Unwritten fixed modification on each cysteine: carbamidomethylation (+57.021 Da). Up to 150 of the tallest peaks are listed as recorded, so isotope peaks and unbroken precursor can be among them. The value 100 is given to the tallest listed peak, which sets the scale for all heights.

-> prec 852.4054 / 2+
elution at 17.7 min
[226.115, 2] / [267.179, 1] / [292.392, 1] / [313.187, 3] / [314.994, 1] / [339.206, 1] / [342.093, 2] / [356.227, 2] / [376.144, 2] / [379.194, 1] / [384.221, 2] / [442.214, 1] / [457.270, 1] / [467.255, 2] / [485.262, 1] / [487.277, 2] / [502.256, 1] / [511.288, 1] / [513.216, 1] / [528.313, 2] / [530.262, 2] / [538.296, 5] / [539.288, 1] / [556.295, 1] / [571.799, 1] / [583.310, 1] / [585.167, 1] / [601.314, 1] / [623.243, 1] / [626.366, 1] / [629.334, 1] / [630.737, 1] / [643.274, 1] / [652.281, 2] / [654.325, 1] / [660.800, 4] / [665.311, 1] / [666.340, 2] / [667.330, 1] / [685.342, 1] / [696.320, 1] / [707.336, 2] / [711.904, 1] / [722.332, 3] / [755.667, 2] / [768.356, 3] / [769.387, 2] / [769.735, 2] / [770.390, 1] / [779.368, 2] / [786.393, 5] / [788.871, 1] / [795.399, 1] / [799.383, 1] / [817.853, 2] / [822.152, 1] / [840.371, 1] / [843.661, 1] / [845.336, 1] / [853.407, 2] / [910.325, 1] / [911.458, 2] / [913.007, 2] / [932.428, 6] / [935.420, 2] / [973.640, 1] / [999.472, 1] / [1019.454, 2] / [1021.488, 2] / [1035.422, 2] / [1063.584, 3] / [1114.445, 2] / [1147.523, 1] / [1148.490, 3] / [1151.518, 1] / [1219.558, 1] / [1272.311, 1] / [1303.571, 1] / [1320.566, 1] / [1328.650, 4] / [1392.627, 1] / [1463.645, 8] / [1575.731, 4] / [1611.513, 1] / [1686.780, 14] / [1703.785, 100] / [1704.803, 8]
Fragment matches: 376.144 y3+ +NQD, 932.428 y7+, 1019.454 y8+ +S, 1148.490 y9+ +E, 1219.558 y10+ +A, 1320.566 y11+ +T, 660.800 y11++, 696.320 y12++ +A, 1575.731 y14+ +LA, 313.187 b4+, 384.221 b5+ +A, 485.262 b6+ +T, 685.342 b8+ +AE, 1328.650 b13+, 623.243 y5-H2O+, 1303.571 y11-NH3+, 652.281 y11-NH3++, 779.368 y14-H2O++, 467.255 b6-H2O+, 538.296 b7-H2O+, 667.330 b8-H2O+, 356.227 a5+, 1703.785 precursor+, 379.194 internal-SYK, 1704.803 precursor+ iso1
Interpretation: AGLAATAESYKQHNQD
Assignment confidence: 0.99
Modifications: none | Calculated mass: 1702.7911 Da | Intensity explained: 62% | Backbone bonds with an ion: 8 of 15 | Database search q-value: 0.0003

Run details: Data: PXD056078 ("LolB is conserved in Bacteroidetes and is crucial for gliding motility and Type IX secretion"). Organism of origin: Flavobacterium johnsoniae. Peptides were produced with trypsin as the protease. The instrument in this experiment was timsTOF Pro.